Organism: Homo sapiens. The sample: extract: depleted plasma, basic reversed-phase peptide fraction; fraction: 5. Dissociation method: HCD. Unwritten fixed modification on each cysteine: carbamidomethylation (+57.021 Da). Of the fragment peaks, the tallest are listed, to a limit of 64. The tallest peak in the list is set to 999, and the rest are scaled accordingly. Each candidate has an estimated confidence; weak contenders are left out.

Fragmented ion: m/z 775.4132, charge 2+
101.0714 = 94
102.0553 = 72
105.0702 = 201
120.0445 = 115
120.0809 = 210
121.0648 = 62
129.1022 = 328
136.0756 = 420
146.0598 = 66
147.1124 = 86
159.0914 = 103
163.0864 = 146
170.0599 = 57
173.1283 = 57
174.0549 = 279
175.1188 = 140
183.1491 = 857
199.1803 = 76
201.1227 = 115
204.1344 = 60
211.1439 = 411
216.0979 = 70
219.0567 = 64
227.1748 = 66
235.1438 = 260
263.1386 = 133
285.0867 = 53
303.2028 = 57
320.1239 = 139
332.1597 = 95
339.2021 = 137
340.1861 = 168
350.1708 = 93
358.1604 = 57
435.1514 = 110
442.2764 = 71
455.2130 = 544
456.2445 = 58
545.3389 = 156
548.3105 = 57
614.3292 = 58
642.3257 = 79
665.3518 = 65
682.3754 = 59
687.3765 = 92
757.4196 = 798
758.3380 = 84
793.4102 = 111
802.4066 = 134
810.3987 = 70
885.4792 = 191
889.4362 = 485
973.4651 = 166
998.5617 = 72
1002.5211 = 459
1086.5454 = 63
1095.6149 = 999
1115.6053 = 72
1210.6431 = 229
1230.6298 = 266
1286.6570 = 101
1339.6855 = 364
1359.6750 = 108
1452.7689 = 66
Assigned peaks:
101.0714 → immonium Q
102.0553 → immonium E
173.1283 → internal VT-CO
175.1188 → y1
183.1491 → a2
201.1227 → internal VT
211.1439 → b2
339.2021 → internal PLQ
340.1861 → b3
358.1604 → internal IED
455.2130 → b4
545.3389 → y5
548.3105 → y10^2+
665.3518 → b6
757.4196 → y7
793.4102 → b7
885.4792 → y8
998.5617 → y9
1086.5454 → b10-H2O
1095.6149 → y10
1210.6431 → y11
1339.6855 → y12
1452.7689 → y13
Peptide matches:
1) PIEDPLQPDVTGIR 99%
Modified residues: none
Calculated monoisotopic mass: 1548.8148 Da
Intensity explained: 50%
Backbone bonds with an ion: 9 of 13
Protein's organism: Homo sapiens
Measured neutral mass: 1548.812 Da
Order not shown by the fragments: P8-D9, V10-I13